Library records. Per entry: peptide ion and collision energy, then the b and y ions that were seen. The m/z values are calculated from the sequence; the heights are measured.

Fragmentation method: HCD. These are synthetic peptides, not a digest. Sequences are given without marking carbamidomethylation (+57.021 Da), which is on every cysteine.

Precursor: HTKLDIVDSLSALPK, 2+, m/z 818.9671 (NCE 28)
147.113 [11] = y1
239.114 [56] = b2
244.166 [100] = y2
357.250 [11] = y3
480.293 [11] = b4
595.320 [11] = b5
697.388 [11] = b13++
699.914 [17] = y13++
708.404 [11] = b6
715.435 [17] = y7
750.438 [28] = y14++
807.472 [11] = b7
830.462 [11] = y8
922.499 [11] = b8
929.530 [11] = y9
1042.614 [11] = y10
1157.641 [17] = y11
1270.725 [22] = y12
1280.684 [11] = b12
1393.769 [44] = b13
1398.820 [28] = y13

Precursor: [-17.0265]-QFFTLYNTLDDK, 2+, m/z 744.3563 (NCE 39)
147.113 [33] = y1
259.108 [14] = b2
262.140 [97] = y2
377.167 [84] = y3
406.176 [47] = b3
490.251 [39] = y4
491.248 [5] = y8++
507.224 [61] = b4
591.298 [47] = y5
705.341 [56] = y6
868.405 [100] = y7
981.489 [27] = y8
1082.536 [9] = y9

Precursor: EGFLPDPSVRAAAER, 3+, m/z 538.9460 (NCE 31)
175.119 [3] = y1
187.071 [6] = b2
334.140 [11] = b3
478.767 [100] = y9++
536.281 [4] = y10++
584.807 [76] = y11++
585.301 [40] = b11++
641.349 [9] = y12++
714.883 [2] = y13++
743.394 [2] = y14++

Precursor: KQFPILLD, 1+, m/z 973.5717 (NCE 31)
247.129 [10] = y2
257.161 [10] = b2
360.213 [20] = y3
404.229 [76] = b3
501.282 [6] = b4
570.350 [100] = y5
614.366 [54] = b5
717.418 [66] = y6
727.450 [70] = b6
840.534 [69] = b7